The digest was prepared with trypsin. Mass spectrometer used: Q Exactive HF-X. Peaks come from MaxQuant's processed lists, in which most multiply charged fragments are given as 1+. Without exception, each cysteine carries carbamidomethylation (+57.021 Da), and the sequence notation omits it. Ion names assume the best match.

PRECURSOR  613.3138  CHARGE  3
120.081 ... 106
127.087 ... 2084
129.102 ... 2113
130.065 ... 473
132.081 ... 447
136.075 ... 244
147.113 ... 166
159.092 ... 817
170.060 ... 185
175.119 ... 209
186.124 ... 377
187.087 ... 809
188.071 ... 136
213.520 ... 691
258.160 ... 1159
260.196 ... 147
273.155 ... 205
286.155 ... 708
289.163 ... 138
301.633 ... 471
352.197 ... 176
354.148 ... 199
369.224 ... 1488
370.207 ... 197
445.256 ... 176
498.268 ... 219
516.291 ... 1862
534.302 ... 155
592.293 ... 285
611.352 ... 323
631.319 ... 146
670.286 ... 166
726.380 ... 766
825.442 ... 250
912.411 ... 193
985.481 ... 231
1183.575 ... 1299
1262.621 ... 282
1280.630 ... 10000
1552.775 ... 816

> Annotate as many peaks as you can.
y1 (175.119) | y3 (369.224) | y4 (498.268) | y5 (611.352) | y6 (726.380) | y7 (825.442) | y8 (985.481) | y10 (1183.575) | y10^2+ (592.293) | y11 (1280.630) | y14 (1552.775) | b2 (286.155) | y3-NH3 (352.197) | y11-H2O (1262.621) | a2 (258.160) | int GK (186.124) | int SGK (273.155) | int SGKP (370.207) | int PPTCVD (670.286) | immonium W (159.092)

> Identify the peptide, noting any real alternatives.
#1 VWSGKPPTCVDLEPPR (confidence 98%)

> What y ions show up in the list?
y1, y3, y4, y5, y6, y7, y8, y10, y11 and y14.

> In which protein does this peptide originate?
Sushi repeat-containing protein SRPX isoform X1 (srpx.S, A0A8J1MEA1), residues 189 to 204 (not unique: other genes encoding it, 2).

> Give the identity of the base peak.
Assignment for m/z 1280.630: y11, i.e. the last 11 residues (PPTCVDLEPPR), charge 1+.